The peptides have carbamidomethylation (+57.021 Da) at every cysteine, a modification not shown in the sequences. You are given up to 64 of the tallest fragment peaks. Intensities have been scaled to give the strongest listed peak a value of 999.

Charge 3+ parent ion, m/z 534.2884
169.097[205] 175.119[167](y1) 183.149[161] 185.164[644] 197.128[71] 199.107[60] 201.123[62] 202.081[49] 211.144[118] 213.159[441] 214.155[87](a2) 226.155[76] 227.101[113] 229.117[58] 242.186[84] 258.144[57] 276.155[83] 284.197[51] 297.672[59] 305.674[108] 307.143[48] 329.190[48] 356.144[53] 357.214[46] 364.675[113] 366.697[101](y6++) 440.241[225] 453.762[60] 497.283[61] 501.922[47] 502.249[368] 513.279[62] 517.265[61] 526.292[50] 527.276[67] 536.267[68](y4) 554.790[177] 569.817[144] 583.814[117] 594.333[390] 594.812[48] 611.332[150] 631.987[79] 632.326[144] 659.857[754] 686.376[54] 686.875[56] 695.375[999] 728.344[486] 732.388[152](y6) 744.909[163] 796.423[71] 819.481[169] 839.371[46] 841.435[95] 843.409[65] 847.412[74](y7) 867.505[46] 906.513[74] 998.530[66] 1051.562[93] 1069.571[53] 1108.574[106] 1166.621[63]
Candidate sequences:
#1 QIATGGIIDPVHSHR | toss-up, 40%

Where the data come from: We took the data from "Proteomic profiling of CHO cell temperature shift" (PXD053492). Taxonomy: Cricetulus griseus. Sample details: strain: CHO-K1 (monoclonal antibody producing); material: cells; medium: SFM-II; treatment: 37 °C (no shift). Digestion protease: trypsin. Run on Orbitrap Eclipse, fragmented with HCD.